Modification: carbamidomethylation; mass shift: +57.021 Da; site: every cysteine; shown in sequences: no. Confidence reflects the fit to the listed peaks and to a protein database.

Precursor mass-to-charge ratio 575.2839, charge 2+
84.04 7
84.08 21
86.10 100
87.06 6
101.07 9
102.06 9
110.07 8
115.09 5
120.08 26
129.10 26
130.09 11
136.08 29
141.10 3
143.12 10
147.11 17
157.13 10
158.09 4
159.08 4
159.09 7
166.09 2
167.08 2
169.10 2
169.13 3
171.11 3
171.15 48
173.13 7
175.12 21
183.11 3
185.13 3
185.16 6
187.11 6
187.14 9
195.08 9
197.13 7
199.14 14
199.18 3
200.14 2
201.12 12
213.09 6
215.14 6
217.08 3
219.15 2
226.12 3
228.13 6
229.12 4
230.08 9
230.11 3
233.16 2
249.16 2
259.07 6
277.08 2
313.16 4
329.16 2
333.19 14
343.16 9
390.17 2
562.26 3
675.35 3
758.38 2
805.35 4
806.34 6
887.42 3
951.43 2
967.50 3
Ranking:
1. VVEM(ox)LNDWK [confident]
Modifications: oxidation on M4
Calculated monoisotopic mass: 1148.5536 Da
Error: -0.3 ppm
Matched intensity: 52%
Backbone bonds with an ion: 5 of 8
Protein match: Redox-active protein (C_GCAxxG_C_C) (CDV28_1522, A0A521FYZ4)
Observed mass: 1148.553 Da
Labelled peaks: L/I immonium at 86.10; a2 at 171.15; y1-H2O at 129.10; K-NH3 immonium at 84.08; y1 at 147.11; y2 at 333.19; b2 at 199.14; y1-NH3 at 130.09; internal LND at 343.16; E immonium at 102.06; E-H2O immonium at 84.04; W immonium at 159.09; N immonium at 87.06; y6-NH3 at 805.35; y7-CH4SO at 887.42; y5 at 675.35; y4 at 562.26; y7 at 951.43; internal EM(ox)L at 390.17

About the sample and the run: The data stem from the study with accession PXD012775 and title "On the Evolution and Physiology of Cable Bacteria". Source organism: Candidatus Electronema. The sample: material: freshwater sediment enrichment lysate. Protease for the digest: trypsin. MS/MS acquired on Q Exactive. Fragment m/z values are singly charged equivalents where a charge could be assigned, and as recorded otherwise.